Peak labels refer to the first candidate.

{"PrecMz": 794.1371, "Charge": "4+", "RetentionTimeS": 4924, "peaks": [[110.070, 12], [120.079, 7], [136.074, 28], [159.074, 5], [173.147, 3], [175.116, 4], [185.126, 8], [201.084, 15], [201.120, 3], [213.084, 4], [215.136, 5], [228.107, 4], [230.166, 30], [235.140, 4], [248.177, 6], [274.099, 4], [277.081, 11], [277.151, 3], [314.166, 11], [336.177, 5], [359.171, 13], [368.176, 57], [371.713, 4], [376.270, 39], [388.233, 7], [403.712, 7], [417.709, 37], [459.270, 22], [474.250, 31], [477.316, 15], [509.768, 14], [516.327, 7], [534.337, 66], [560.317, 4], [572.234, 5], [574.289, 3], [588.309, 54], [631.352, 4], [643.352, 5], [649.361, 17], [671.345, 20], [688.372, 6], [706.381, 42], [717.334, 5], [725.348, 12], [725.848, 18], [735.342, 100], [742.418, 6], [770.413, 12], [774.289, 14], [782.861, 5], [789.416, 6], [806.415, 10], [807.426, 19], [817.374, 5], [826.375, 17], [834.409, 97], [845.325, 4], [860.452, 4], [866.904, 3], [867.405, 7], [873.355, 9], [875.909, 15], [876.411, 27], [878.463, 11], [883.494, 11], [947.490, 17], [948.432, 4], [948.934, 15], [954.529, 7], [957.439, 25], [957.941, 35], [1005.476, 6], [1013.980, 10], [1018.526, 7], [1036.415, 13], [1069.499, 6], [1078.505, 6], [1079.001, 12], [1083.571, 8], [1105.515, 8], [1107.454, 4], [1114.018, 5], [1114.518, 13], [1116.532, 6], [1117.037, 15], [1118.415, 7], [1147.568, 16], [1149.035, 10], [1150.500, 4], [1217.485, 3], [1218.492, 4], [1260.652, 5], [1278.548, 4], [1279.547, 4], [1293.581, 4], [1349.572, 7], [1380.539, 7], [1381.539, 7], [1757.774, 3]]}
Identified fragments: 136.07 -> imm Y; 159.07 -> internal TG; 185.13 -> internal LA; 201.08 -> internal AE; 230.17 -> cleaved tag; 274.10 -> internal TGD; 277.08 -> internal EM(ox); 277.15 -> internal LY; 314.17 -> internal LAE; 376.27 -> y1; 388.23 -> b2; 459.27 -> b3; 477.32 -> y2; 516.33 -> y3-18; 534.34 -> y3; 560.32 -> a4; 588.31 -> b4; 631.35 -> y4-18; 649.36 -> y4; 671.35 -> b5-64; 688.37 -> y5-18; 706.38 -> y5; 717.33 -> b5-18; 725.35 -> y12^2; 725.85 -> y12^2 iso1; 735.34 -> b5; 770.41 -> b6-64; 782.86 -> y13^2; 789.42 -> y6-18; 806.42 -> a6; 807.43 -> y6; 817.37 -> y14-18^2; 826.38 -> y14^2; 834.41 -> b6; 860.45 -> y7-18; 866.90 -> y15-18^2; 867.41 -> y15-18^2 iso1; 875.91 -> y15^2; 876.41 -> y15^2 iso1; 878.46 -> y7; 883.49 -> b7-64; 947.49 -> b7; 948.43 -> y16-18^2; 948.93 -> y16-17^2; 954.53 -> b8-64; 957.44 -> y16^2; 957.94 -> y16^2 iso1; 1005.48 -> y17-17^2; 1013.98 -> y17^2; 1018.53 -> b8; 1069.50 -> y18-18^2; 1078.51 -> y18^2; 1079.00 -> y18^2 iso1; 1083.57 -> b9-64; 1105.52 -> y19-17^2; 1114.02 -> y19^2; 1114.52 -> y19^2 iso1; 1147.57 -> b9; 1260.65 -> b10; 1293.58 -> y11
Peptide call: (tmt)-GTAEM(ox)VLAELYVSDREGNDATGDGTK(tmt) - very strong, 99%
Mods: a TMT 6/10/11-plex tag on the N-terminus, oxidation on M5 and a TMT 6/10/11-plex tag on K26
Molecular formula: C127[13C]8H219N33[15N]2O50S
Monoisotopic mass: 3172.5600 Da
Mass error: -12.8 ppm
Bond coverage: 21 of 25
Protein: Asparagine--tRNA ligase, cytoplasmic (Nars1, Q8BP47)

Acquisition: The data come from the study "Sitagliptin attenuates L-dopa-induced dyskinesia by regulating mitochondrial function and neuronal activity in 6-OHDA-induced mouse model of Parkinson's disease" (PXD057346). Sample: Mus musculus. The sample: run type: fraction series; material: striatum; mixed conditions: vehicle + L-dopa and sitagliptin + L-dopa; fraction: fraction 11. Digestion of the proteins employed trypsin. Fragment spectra were generated by HCD and measured on Orbitrap Exploris 240.